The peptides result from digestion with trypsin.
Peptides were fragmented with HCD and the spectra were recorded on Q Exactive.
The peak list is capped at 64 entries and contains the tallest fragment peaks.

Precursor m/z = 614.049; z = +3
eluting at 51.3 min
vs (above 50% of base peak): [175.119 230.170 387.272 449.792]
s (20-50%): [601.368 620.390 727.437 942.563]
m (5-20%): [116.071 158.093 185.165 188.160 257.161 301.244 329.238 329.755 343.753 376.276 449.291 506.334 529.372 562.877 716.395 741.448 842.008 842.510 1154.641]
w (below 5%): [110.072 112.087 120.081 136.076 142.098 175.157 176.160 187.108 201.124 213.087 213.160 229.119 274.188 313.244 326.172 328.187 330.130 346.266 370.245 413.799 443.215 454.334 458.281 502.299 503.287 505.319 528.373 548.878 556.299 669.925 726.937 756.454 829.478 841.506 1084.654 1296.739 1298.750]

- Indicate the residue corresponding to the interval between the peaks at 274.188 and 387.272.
  The residue mass of leucine or isoleucine (L/I) is 113.084, which matches the gap of 113.084.

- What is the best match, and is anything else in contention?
  [+229.1629]-VK[+229.1629]PDLIDVDLVR
ID confidence: 99%
Alternative assignments: none found

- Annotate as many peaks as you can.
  [(112.087, "imm(R-NH3)"), (158.093, "y1-NH3"), (175.119, "y1"), (185.165, "int LV-CO"), (201.124, "int DL-CO"), (213.087, "int PD"), (213.160, "int LV"), (229.119, "int DL"), (230.170, "intact tag"), (257.161, "y2-NH3"), (274.188, "y2"), (301.244, "a1"), (326.172, "int PDL"), (328.187, "int IDV"), (329.238, "b1"), (330.130, "int DVD"), (343.753, "b2^2+"), (370.245, "y3-NH3"), (387.272, "y3"), (443.215, "int IDVD"), (449.792, "b4^2+"), (502.299, "y4"), (506.334, "b5^2+"), (562.877, "b6^2+"), (601.368, "y5"), (620.390, "b7^2+"), (669.925, "b8^2+"), (716.395, "y6"), (727.437, "b9^2+"), (756.454, "y11^2+"), (829.478, "y7"), (942.563, "y8"), (1154.641, "y10")]

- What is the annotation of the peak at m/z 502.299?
  m/z 502.299, ion y4, the last 4 residues (DLVR), charge 1+.

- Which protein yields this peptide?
  Protein PHTF2 (Phtf2, Q8CB19), residues 46 to 57.

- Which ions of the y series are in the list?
  y1, y2, y3, y4, y5, y6, y7, y8, y10 and y11.